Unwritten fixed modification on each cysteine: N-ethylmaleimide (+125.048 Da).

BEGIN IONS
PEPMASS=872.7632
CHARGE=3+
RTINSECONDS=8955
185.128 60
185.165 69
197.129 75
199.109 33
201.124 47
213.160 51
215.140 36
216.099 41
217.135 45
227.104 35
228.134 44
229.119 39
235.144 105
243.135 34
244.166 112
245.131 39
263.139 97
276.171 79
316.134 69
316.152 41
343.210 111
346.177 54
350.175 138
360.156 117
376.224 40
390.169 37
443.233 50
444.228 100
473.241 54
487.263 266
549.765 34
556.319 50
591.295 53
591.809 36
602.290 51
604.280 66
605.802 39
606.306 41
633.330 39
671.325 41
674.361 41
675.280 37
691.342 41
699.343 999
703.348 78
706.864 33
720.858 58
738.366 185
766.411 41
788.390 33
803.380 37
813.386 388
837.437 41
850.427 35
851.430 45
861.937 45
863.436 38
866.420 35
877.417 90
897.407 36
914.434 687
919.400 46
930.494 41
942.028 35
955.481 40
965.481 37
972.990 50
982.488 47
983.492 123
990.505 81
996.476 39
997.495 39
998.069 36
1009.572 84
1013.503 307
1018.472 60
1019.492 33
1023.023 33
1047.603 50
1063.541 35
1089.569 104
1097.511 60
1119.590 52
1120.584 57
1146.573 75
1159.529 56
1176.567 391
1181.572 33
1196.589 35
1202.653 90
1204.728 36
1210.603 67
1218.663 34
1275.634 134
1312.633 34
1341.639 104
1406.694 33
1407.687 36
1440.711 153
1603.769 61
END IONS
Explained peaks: internal VT = 201.124 | internal TN = 216.099 | internal PF-CO = 217.135 | internal DL = 229.119 | internal VY-CO = 235.144 | internal PF = 245.131 | internal VY = 263.139 | internal FK = 276.171 | internal PAM[Oxidation] = 316.134 | y3+ = 343.210 | y7++ = 350.175 | internal PFD = 360.156 | internal KPAM[Oxidation] = 444.228 | internal PFDL = 473.241 | y5+ = 487.263 | y6+ = 602.290 | internal PFDLM = 604.280 | b10++ = 605.802 | b10++ isotope = 606.306 | b11++ = 671.325 | internal PAM[Oxidation]PFD = 675.280 | y7+ = 699.343 | internal PFDLMV = 703.348 | b12++ = 720.858 | b6+ = 738.366 | y8+ = 813.386 | parent-CH4SO+++ = 851.430 | y9-NH3+ = 897.407 | y9+ = 914.434 | b8+ = 982.488 | y10-NH3+ = 996.476 | y10+ = 1013.503 | b9+ = 1097.511 | y11+ = 1176.567 | b10+ = 1210.603 | y12+ = 1275.634 | b11+ = 1341.639 | b12+ = 1440.711 | b13+ = 1603.769
Best hit: FFKPAM[Oxidation]PFDLMVYVTNPDGSPAR (99%)
Modifications: oxidation on M6
Explained intensity: 65%
Bond coverage: 13 of 22
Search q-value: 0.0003
Source protein: Complement C3 (C3, Q2UVX4)
Protein positions: 362-384
Stretches of unproven order: F1-M6, P7-F8, G19-S20, P21-R23

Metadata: Taxon: Drosophila melanogaster. The sample: strain: S2R+; material: cells; silac mix: Hakai knockdown (heavy) vs lacZ control knockdown (light), forward. The sample was digested using trypsin. Data were collected with HCD fragmentation on Q Exactive Plus.